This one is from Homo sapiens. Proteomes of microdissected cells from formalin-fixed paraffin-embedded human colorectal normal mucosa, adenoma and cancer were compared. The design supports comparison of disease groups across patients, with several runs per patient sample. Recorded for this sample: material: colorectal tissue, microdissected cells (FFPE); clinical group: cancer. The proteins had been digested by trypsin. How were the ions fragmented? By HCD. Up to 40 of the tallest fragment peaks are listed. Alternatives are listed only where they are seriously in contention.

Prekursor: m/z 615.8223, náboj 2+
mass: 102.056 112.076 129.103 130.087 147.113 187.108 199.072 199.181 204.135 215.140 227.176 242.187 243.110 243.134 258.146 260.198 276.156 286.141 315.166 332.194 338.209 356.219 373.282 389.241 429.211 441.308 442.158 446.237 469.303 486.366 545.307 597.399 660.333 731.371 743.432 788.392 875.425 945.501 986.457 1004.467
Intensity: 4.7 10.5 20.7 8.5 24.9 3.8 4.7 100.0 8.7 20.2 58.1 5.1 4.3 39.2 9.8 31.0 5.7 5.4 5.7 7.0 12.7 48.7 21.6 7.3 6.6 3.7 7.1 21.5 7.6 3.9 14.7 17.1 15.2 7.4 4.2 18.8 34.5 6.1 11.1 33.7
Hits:
* LLESGADVNQGK (prob. 0.99)
Mods: none; Elemental formula: C51H87N15O20; Calculated monoisotopic mass: 1229.6252 Da; Mass error: +4.0 ppm; Explained intensity: 79%; Backbone bonds with an ion: 10 of 11; Protein match: Ankyrin repeat and SOCS box protein 9 (ASB9, Q96DX5); Position in protein: 186-197; Precursor neutral mass: 1229.630 Da; Stretches of unproven order: none
Interpreted peaks:
199.181	a2
227.176	b2
356.219	b3
243.134	internal LE
875.425	y9
1004.467	y10
147.113	y1
446.237	y4
129.103	y1-18
215.140	internal LE-28
788.392	y8
660.333	y6
545.307	y5
338.209	b3-18
986.457	y10-18
204.135	y2
130.087	y1-17
731.371	y7
332.194	y3
429.211	y4-17
315.166	y3-17
286.141	internal ADV
102.056	immonium E
243.110	internal NQ
187.108	y2-17